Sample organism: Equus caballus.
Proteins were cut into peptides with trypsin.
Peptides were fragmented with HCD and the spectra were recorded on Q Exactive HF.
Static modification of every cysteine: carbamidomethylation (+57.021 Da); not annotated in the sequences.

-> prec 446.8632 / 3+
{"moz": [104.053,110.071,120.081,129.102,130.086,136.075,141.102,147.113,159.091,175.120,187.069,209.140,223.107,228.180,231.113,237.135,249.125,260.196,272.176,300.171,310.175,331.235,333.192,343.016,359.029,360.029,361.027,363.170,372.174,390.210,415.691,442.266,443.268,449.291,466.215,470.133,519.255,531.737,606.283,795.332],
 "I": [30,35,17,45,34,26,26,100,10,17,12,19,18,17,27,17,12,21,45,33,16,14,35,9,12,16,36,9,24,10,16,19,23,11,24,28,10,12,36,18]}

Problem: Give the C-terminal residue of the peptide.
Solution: That is arginine (R).

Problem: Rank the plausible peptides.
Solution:
  EFMTSHSEAGSR [almost certain, 99%]

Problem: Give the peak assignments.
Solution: 104.053 -> M immonium, 110.071 -> H immonium, 120.081 -> F immonium, 175.120 -> y1, 249.125 -> a2, 363.170 -> y7-H2O++, 372.174 -> y7++, 390.210 -> y4, 415.691 -> y8++, 466.215 -> y9++, 519.255 -> y5, 531.737 -> y10++, 606.283 -> y6

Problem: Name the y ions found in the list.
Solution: y1, y4, y5, y6, y7, y8, y9 and y10.

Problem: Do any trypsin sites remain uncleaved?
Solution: No.

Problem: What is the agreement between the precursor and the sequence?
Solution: Referenced to the computed m/z of 446.8629, the error is +0.6 ppm.